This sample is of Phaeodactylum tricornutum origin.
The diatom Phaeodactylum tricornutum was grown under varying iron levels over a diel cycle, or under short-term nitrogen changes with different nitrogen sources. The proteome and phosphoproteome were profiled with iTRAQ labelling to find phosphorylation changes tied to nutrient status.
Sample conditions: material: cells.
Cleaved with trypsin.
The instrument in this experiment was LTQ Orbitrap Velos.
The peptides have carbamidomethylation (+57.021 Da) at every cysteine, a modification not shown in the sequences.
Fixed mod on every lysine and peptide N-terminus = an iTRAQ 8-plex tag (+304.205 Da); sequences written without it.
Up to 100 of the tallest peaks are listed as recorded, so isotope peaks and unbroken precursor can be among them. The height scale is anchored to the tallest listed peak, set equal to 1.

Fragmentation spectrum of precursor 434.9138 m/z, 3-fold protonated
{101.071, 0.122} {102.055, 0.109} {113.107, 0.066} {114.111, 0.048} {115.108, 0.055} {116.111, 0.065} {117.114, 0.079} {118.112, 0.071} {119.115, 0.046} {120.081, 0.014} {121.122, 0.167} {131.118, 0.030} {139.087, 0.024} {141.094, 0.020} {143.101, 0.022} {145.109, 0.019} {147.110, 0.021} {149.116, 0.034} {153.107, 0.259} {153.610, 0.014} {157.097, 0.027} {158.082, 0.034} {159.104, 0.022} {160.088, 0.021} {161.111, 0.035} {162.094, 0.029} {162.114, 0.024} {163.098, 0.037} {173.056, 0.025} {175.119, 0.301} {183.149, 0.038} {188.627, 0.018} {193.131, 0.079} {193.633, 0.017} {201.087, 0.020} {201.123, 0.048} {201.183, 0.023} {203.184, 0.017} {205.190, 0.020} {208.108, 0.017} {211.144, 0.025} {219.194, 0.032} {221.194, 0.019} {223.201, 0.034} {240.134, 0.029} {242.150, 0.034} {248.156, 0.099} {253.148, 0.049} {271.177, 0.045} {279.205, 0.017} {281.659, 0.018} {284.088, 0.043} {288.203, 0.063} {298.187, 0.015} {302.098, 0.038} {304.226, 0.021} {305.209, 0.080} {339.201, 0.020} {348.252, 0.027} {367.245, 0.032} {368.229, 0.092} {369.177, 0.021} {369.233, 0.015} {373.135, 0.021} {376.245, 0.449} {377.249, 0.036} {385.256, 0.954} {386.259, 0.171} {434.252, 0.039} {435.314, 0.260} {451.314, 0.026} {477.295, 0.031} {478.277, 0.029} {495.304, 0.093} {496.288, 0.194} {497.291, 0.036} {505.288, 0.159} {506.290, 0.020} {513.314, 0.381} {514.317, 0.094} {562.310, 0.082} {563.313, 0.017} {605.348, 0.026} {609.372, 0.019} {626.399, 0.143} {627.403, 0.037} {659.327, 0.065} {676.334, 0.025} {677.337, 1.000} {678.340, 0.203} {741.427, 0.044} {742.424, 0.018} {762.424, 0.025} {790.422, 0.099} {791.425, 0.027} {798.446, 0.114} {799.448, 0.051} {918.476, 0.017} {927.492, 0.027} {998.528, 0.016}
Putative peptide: AEGDIQPLR
Est. probability: 0.99
Backbone bonds with an ion: 8 of 8 | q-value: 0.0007 | Protein: Porphobilinogen deaminase, chloroplastic (PTTT1_LOCUS54484, A0A8J9TGU4) | Location: 2-10 | Neutral mass: 1301.720 Da
Peaks accounted for: 101.07 (Q immonium); 102.06 (E immonium); 113.11 (reporter ion); 114.11 (reporter ion); 115.11 (reporter ion); 116.11 (reporter ion); 117.11 (reporter ion); 118.11 (reporter ion); 119.12 (reporter ion); 121.12 (reporter ion); 173.06 (int(GD)); 175.12 (y1); 183.15 (int(PL-CO)); 193.13 (y3²⁺); 193.63 (y3²⁺ iso1); 211.14 (int(PL)); 242.15 (int(IQ)); 271.18 (y2-NH3); 284.09 (int(EGD-H2O)); 288.20 (y2); 302.10 (int(EGD)); 339.20 (int(IQP)); 348.25 (a1); 367.25 (y3-H2O); 368.23 (y3-NH3); 369.23 (y3-NH3 iso1); 376.25 (b1); 377.25 (b1 iso1); 385.26 (y3); 386.26 (y3 iso1); 477.30 (a2); 495.30 (y4-H2O); 496.29 (y4-NH3); 497.29 (y4-NH3 iso1); 505.29 (b2); 506.29 (b2 iso1); 513.31 (y4); 514.32 (y4 iso1); 562.31 (b3); 563.31 (b3 iso1); 609.37 (y5-NH3); 626.40 (y5); 627.40 (y5 iso1); 659.33 (b4-H2O); 677.34 (b4); 678.34 (b4 iso1); 741.43 (y6); 742.42 (y6 iso1); 762.42 (a5); 790.42 (b5); 791.43 (b5 iso1); 798.45 (y7); 799.45 (y7 iso1); 918.48 (b6); 927.49 (y8)